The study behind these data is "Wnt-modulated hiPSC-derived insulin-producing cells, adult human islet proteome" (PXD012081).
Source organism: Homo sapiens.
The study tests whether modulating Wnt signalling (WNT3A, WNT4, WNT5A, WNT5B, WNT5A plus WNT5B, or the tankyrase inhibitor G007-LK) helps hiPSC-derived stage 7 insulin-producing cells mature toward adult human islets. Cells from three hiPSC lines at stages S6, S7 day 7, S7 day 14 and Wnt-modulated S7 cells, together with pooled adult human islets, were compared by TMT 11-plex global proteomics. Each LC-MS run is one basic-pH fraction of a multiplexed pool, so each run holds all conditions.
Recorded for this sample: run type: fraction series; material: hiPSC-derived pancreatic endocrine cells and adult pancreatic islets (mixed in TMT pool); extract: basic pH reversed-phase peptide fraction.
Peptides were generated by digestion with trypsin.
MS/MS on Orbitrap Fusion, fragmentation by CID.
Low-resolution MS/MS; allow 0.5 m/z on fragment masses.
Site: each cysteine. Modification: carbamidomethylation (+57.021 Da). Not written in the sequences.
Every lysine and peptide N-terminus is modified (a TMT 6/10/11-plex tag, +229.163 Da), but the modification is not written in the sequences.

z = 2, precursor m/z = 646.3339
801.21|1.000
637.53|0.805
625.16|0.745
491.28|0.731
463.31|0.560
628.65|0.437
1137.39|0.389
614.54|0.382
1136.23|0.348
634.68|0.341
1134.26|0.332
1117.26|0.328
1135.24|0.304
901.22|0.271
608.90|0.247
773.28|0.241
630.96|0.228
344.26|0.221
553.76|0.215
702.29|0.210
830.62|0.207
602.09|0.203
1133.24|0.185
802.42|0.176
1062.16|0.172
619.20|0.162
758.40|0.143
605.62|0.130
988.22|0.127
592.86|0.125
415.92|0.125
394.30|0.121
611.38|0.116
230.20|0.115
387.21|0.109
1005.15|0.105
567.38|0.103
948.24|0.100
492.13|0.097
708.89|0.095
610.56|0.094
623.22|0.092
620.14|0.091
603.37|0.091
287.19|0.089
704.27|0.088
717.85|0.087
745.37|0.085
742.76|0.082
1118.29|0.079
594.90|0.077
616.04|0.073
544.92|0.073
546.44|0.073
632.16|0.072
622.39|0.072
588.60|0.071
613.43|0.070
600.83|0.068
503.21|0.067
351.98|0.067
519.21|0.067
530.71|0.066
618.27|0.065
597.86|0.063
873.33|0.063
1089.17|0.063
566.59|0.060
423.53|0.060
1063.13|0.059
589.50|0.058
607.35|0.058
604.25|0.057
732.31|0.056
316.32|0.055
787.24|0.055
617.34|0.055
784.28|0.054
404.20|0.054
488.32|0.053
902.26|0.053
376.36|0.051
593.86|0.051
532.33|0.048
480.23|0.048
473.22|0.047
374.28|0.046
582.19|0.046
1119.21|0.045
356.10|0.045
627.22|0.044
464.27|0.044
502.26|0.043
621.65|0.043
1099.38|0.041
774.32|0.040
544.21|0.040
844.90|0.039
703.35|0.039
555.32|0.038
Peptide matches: {"GGFPGGAGASER": "high, 99%"}
Molecular formula: C52[13C]4H87N16[15N]O18 | Mass error: +1.0 ppm | Matched intensity: 37% | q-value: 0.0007 | Neutral mass: 1290.653 Da | Residues whose order the peaks leave open: G8-A9, S10-E11
Explained peaks: 287.19 b1; 344.26 b2; 463.31 a3; 473.22 b3-H2O; 491.28 b3; 492.13 b3 iso1; 519.21 y5; 617.34 a5; 627.22 b5-H2O; 637.53 p-H2O(2+); 702.29 b6; 703.35 b6 iso1; 704.27 y8; 773.28 b7; 774.32 b7 iso1; 784.28 y9-NH3; 801.21 y9; 901.22 b9; 902.26 b9 iso1; 948.24 y10; 988.22 b10 or y11-NH3; 1005.15 y11; 1099.38 b11-H2O; 1117.26 b11; 1118.29 b11 iso1